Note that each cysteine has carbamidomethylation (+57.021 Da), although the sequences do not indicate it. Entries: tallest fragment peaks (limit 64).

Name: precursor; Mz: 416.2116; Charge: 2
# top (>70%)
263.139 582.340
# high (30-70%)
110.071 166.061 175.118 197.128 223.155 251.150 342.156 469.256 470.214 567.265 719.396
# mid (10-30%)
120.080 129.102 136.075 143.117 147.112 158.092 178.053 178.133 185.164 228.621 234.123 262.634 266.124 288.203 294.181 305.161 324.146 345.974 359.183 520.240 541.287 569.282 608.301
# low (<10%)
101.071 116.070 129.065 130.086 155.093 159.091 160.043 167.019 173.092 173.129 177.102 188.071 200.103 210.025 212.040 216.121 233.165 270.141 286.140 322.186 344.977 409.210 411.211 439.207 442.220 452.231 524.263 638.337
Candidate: GFHQVPF
How sure: moderate, 80%
Also possible: something unlisted (very weak, 20%)
Peak annotations: 263.139 is y2 | 342.156 is b3 | 470.214 is b4 | 569.282 is b5 | 324.146 is b3-H2O | 177.102 is a2 | 442.220 is a4 | 541.287 is a5 | 101.071 is immonium Q | 110.071 is immonium H | 120.080 is immonium F

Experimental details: This sample is of Mus musculus origin. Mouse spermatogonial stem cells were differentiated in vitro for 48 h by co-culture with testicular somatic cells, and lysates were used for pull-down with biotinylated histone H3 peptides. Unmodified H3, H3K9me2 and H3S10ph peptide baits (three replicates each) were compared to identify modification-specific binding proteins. Recorded for this sample: strain: EGFP-SSC cell line; material: spermatogonial stem cell lysate; treatment: H3S10ph peptide bait; time: 48 h differentiation co-culture; extract: biotin-streptavidin peptide pull-down, on-bead digest. Digestion was done with trypsin. Measured on Orbitrap Fusion Lumos. Peaks come from MaxQuant's processed lists, in which most multiply charged fragments are given as 1+.